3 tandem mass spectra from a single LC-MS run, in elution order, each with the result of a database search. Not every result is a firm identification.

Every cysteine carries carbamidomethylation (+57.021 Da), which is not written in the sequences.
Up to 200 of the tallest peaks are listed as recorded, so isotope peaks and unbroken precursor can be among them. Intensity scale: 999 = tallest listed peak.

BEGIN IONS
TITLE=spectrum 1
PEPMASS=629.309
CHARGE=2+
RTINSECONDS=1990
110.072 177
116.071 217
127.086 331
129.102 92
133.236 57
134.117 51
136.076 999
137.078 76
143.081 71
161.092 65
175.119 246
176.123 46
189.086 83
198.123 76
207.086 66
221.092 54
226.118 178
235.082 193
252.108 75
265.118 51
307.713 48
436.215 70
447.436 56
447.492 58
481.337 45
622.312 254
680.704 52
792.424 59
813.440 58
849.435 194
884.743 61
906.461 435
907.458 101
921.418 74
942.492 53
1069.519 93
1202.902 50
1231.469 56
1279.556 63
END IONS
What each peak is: no assignments
Peptide: not identified

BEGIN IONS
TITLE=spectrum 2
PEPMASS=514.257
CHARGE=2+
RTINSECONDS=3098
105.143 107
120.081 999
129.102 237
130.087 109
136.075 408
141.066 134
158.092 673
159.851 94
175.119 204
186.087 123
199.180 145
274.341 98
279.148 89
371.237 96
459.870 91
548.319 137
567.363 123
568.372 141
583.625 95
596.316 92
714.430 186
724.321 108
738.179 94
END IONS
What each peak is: no assignments
Peptide: unidentified

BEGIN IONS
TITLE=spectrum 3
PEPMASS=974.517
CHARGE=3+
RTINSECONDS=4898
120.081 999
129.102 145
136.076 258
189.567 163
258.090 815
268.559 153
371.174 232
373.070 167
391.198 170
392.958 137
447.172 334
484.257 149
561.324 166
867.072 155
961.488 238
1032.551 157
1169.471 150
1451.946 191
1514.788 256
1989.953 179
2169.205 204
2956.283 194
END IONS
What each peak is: no assignments
Peptide: no confident match

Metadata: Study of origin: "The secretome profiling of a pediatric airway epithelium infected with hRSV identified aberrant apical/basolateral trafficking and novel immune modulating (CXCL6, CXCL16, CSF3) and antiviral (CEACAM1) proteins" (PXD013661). Organism(s): Homo sapiens. Secretome of well-differentiated pediatric bronchial epithelial cultures was profiled after hRSV infection or mock infection. Apical and basolateral secretions were collected at 96 hours post-infection from cultures of three donors and compared by label-free proteomics. Digest: trypsin. Instrument: Q Exactive, HCD.